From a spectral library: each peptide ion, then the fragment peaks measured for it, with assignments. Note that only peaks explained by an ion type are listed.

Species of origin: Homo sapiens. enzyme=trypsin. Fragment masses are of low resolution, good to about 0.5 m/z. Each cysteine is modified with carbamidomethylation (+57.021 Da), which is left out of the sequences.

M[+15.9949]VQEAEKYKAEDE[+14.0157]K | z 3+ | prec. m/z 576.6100
791.72;4% b13++
741.63;24% y12++
733.49;13% y6+
720.12;100% b12++
612.94;4% y10++
605.30;4% y5+
558.32;13% b5-NH3+
512.92;10% y8++
489.36;5% b8-H2O++
290.11;19% y2+
272.17;11% y2-H2O+
219.07;3% a2+
How sure: fairly high, 85%